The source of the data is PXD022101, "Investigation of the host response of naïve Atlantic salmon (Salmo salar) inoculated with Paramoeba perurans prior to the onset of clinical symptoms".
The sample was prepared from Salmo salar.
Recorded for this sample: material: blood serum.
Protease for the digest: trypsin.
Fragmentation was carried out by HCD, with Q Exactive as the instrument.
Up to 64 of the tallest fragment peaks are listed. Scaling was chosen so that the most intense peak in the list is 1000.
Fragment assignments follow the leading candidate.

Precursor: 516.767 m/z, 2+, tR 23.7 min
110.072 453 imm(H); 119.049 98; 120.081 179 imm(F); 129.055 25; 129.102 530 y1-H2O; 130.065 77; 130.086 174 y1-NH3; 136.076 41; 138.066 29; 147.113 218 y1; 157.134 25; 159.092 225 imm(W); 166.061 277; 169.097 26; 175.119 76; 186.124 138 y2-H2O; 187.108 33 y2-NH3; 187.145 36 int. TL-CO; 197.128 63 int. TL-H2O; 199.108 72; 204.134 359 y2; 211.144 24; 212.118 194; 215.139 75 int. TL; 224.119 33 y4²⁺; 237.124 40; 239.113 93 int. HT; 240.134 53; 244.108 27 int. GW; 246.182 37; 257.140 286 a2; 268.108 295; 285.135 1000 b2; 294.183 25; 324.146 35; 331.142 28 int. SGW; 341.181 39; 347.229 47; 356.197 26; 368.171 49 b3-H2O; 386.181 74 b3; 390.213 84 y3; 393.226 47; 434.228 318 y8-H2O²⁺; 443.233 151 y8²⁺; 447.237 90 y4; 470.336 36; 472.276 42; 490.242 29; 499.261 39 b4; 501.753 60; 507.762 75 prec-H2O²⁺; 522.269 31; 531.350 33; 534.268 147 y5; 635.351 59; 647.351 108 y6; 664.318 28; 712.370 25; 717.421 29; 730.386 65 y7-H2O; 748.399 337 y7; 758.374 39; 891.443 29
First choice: FHTLSGWGK
Estimated probability: 99%
Intensity explained: 73%; Bond coverage: 8 of 8; Species: Salmo salar